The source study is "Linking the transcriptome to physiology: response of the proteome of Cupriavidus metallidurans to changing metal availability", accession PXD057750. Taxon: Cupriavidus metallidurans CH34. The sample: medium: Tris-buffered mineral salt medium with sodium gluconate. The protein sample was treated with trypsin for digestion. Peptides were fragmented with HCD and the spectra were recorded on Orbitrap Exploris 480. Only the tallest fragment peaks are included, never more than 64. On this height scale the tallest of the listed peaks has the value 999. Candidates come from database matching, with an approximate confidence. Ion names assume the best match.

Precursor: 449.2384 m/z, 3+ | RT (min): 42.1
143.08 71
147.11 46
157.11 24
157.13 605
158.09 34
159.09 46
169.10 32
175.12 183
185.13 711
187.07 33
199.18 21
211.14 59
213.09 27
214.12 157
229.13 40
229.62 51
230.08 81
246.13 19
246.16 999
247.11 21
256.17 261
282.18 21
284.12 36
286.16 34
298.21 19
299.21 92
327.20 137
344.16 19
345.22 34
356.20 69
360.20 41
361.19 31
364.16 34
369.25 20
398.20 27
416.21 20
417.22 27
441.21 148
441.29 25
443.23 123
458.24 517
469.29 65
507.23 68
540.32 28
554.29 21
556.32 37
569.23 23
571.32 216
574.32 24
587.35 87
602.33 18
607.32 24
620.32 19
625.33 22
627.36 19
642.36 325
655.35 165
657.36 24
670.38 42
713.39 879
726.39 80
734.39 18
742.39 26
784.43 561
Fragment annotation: 175.12 is y1; 246.16 is y2; 360.20 is y3; 507.23 is y4; 620.32 is y5; 356.20 is b3; 469.29 is b4; 540.32 is b5; 655.35 is b6; 726.39 is b7; 157.11 is y1-H2O; 158.09 is y1-NH3; 229.13 is y2-NH3; 556.32 is y5-CH4SO; 742.39 is y7-CH4SO; 443.23 is precursor-H2O+++; 256.17 is int ALA
Candidate: RQALADALM(+15.99)NAR
Confidence in the match: firm, 99%
Competing matches: -
Mods: oxidation on M9; Share of listed intensity explained: 29%; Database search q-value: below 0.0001; Source protein: Phenylalanine--tRNA ligase alpha subunit (pheS, Q1LP76); Organism: Cupriavidus metallidurans; Measured neutral mass: 1344.693 Da